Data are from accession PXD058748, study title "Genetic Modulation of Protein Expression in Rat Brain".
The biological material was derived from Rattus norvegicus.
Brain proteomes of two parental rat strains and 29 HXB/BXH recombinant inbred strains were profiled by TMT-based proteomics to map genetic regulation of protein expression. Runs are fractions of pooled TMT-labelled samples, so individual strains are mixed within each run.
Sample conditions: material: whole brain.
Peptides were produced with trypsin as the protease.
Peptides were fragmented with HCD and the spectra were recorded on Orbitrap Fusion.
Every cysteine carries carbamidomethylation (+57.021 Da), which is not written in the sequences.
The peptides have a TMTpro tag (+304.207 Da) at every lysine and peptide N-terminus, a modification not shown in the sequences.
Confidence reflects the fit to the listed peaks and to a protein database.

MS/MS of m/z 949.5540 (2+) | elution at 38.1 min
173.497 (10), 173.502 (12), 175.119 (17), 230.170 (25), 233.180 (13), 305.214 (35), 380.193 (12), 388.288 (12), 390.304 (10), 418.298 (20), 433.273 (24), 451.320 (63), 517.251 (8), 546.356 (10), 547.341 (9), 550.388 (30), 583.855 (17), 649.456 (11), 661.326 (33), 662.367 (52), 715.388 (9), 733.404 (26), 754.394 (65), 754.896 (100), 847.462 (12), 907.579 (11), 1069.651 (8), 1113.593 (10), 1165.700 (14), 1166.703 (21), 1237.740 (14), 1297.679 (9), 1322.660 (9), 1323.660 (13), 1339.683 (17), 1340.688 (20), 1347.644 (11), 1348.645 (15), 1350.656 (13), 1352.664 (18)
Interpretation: LEDAPPANHVVK
Estimated confidence: almost certain
Monoisotopic mass: 1897.0918 Da
Share of listed intensity explained: 36%
Bond coverage: 7 of 11
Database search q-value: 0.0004
Observed mass: 1897.093 Da
Explained peaks:
173.497 10 ?
173.502 12 ?
175.119 17 ?
230.170 25 ?
233.180 13 ?
305.214 35 intact tag
380.193 12 internal PPAN
388.288 12 ?
390.304 10 a_1
418.298 20 b_1
433.273 24 ?
451.320 63 y_1
517.251 8 internal PPANH
546.356 10 ?
547.341 9 b_2
550.388 30 y_2
583.855 17 ?
649.456 11 y_3
661.326 33 ?
662.367 52 b_3
715.388 9 b_4-H2O
733.404 26 b_4
754.394 65 ?
754.896 100 ?
847.462 12 ?
907.579 11 ?
1069.651 8 ?
1113.593 10 ?
1165.700 14 y_8
1166.703 21 ?
1237.740 14 ?
1297.679 9 ?
1322.660 9 ?
1323.660 13 ?
1339.683 17 ?
1340.688 20 ?
1347.644 11 ?
1348.645 15 ?
1350.656 13 ?
1352.664 18 ?